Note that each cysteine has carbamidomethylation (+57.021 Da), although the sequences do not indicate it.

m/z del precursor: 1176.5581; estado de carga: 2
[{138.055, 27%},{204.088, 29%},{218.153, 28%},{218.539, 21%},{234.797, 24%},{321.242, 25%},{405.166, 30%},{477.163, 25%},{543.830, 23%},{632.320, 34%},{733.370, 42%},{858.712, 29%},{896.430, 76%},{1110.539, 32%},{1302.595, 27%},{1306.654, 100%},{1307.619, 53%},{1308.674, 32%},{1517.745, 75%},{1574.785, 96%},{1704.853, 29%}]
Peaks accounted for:
- y2, 218.153
- TDME internal, 477.163
- y6, 632.320
- y7, 733.370
- y8, 896.430
- y10, 1110.539
- y12, 1306.654
- y14, 1517.745
- y15, 1574.785
Proposed peptide: ISTTDMEGPNPVDVYTADDIAK
Posterior probability: 90%
Molecular formula: C100H158N24O39S; Theoretical neutral mass: 2351.0839 Da; Mass error: +7.6 ppm; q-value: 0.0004; Stretches of unproven order: I1-E7, P9-N10, P11-V12, D13-V14, A17-I20, A21-K22

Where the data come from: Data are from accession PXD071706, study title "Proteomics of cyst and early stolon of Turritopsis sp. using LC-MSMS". Experimental condition: organism: Turritopsis sp; material: early stolon; treatment: mechanical injury. Protein digestion was performed with trypsin. The spectra come from LTQ Orbitrap, and fragmentation was by HCD.